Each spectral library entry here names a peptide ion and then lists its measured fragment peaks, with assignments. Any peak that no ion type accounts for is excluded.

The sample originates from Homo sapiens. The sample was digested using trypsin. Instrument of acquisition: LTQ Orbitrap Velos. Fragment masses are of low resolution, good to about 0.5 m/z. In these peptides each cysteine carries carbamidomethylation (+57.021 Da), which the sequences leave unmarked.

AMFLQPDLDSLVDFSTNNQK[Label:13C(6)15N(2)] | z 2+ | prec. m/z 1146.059
```
350.11=5 b3+
463.21=7 b4+
591.27=16 b5+
592.31=3 b5+ M+1
612.28=4 y5+
699.33=16 y6+
700.31=3 y6+ M+1
846.39=14 y7+
847.39=4 y7+ M+1
851.06=12 y15++
915.08=14 y16++
916.35=8 b8+
961.43=34 y8+
962.49=13 y8+ M+1
971.64=5 y17++
1031.53=5 b9+
1045.11=13 y18++
1060.46=17 y9+
1061.45=6 y9+ M+1
1118.53=4 b10+
1173.53=5 y10+
1213.57=4 b11-H2O+
1231.61=6 b11+
1232.58=4 b11+ M+1
1260.56=14 y11+
1261.54=7 y11+ M+1
1312.50=3 b12-H2O+
1313.67=4 b12-NH3+
1330.57=13 b12+
1331.58=10 b12+ M+1
1375.57=12 y12+
1376.56=6 y12+ M+1
1445.59=6 b13+
1446.60=6 b13+ M+1
1488.64=6 y13+
1489.68=4 y13+ M+1
1592.67=8 b14+
1593.63=7 b14+ M+1
1682.69=6 y15-H2O+
1683.67=8 y15-NH3+
1684.67=5 y15-NH3+ M+1
1700.70=100 y15+
1701.68=79 y15+ M+1
1828.76=5 y16+
1829.73=4 y16+ M+1
```
How sure: near certain, 99%

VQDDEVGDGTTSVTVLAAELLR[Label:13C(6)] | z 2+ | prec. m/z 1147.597
```
559.14=51 a5+
678.31=68 y6+
725.20=48 b7-H2O+
791.38=100 y7+
840.33=43 b8-H2O+
858.31=42 b8+
890.46=62 y8+
973.45=59 y9-H2O+
991.59=90 y9+
1177.60=31 y11+
1204.24=62 b12+
1278.63=44 y12+
1436.69=71 y14+
1616.55=35 b16+
```
How sure: near certain, 99%

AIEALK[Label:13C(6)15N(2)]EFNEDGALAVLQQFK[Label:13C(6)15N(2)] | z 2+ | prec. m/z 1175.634
```
498.21=9 b5+
540.29=8 y4-H2O+
541.28=9 y4-NH3+
558.31=11 y4+
671.38=48 y5+
672.40=11 y5+ M+1
745.40=9 b7-H2O+
763.50=24 b7+
770.46=34 y6+
771.38=12 y6+ M+1
841.49=41 y7+
842.47=12 y7+ M+1
910.46=17 b8+
911.47=8 b8+ M+1
927.16=29 y16++
954.54=22 y8+
955.60=11 y8+ M+1
983.69=19 y17++
1019.25=28 y18++
1024.54=12 b9+
1025.58=16 y9+
1082.60=100 y10+
1083.62=68 y10+ M+1
1153.58=18 b10+
1197.59=26 y11+
1198.59=11 y11+ M+1
1251.51=9 b11-NH3+
1268.56=57 b11+
1269.53=38 b11+ M+1
1326.65=24 y12+
1327.63=14 y12+ M+1
1396.60=12 b13+
1440.66=40 y13+
1441.66=25 y13+ M+1
1509.69=20 b14+
1510.63=10 b14+ M+1
1580.77=16 b15+
1581.76=14 b15+ M+1
1587.72=44 y14+
1588.70=35 y14+ M+1
1662.73=9 b16-NH3+
1679.73=34 b16+
1680.73=27 b16+ M+1
1716.68=51 y15+
1717.70=44 y15+ M+1
1792.80=14 b17+
1793.80=12 b17+ M+1
1852.86=18 y16+
1853.84=13 y16+ M+1
1920.86=10 b18+
1921.95=8 b18+ M+1
```
How sure: near certain, 99%

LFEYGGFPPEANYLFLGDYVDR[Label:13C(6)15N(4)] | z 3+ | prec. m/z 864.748
```
554.17=2 y9++
562.34=3 y4+
563.27=1 y4+ M+1
667.34=2 b6+
677.30=8 y5+
678.36=3 y5+ M+1
734.31=36 y6+
735.34=8 y6+ M+1
743.51=14 b13++
814.34=37 b7+
815.38=8 b7+ M+1
847.35=26 y7+
873.62=14 b15++
890.00=100 y15++
930.06=41 b16++
958.32=8 b17++
994.44=18 y8+
995.47=3 y8+ M+1
1020.67=8 y18++
1107.49=4 y9+
1137.48=3 b10+
1147.18=9 b20++
1322.65=2 b12+
1485.62=4 b13+
1486.65=2 b13+ M+1
1598.68=3 b14+
1599.76=2 b14+ M+1
```
How sure: near certain, 99%